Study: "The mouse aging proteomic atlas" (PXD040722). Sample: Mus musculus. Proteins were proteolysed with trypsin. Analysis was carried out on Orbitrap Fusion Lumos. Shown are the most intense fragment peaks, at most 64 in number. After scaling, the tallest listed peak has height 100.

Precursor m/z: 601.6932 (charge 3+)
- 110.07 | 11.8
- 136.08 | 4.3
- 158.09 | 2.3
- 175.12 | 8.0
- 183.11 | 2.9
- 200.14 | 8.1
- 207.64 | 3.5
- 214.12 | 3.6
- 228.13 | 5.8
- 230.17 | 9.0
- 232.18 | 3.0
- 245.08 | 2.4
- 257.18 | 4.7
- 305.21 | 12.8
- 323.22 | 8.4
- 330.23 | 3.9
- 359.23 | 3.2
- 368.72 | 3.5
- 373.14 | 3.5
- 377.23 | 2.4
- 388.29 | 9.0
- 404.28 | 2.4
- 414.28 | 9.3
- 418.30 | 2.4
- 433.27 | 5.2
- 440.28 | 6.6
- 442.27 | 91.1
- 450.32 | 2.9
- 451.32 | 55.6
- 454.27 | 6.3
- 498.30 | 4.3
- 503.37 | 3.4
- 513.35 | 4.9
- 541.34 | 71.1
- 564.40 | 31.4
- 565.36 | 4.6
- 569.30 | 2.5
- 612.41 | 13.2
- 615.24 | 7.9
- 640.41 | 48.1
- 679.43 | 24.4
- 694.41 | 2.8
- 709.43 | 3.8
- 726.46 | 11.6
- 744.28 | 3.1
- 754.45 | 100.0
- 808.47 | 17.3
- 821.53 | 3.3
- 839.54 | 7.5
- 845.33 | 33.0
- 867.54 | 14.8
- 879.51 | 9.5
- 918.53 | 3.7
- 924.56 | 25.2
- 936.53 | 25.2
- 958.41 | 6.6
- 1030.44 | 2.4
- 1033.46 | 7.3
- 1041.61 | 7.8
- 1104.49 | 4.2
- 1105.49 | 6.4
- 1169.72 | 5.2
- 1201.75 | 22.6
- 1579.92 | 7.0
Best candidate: [+304.2071]-HVVNIGAEDLK[+304.2071] (very strong, 99%)
Modifications: a TMTpro tag on the N-terminus and a TMTpro tag on K11
Formula: C68[13C]14H137N17[15N]4O23
Calculated mass: 1802.0547 Da
Mass error: +1.7 ppm
Bond coverage: 10 of 10
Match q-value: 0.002
Protein match: Plastin-2 (Lcp1, Q61233)
Position in protein: 207-217
Species: Mus musculus
Measured neutral mass: 1802.058 Da
Peptide ends: one end was not made by the enzyme
Order not shown by the fragments: none
What each peak is: 451.32 (y1) | 564.40 (y2) | 679.43 (y3) | 808.47 (y4) | 879.51 (y5) | 936.53 (y6) | 442.27 (b1) | 541.34 (b2) | 640.41 (b3) | 754.45 (b4) | 867.54 (b5) | 924.56 (b6) | 498.30 (b7 2+) | 918.53 (y6-H2O) | 368.72 (b4-H2O 2+) | 454.27 (b6-NH3 2+) | 414.28 (a1) | 513.35 (a2) | 612.41 (a3) | 726.46 (a4) | 839.54 (a5) | 200.14 (internal NI-CO) | 214.12 (internal VN) | 228.13 (internal NI) | 245.08 (internal ED) | 373.14 (internal GAED) | 110.07 (H immonium) | 305.21 (tag ion)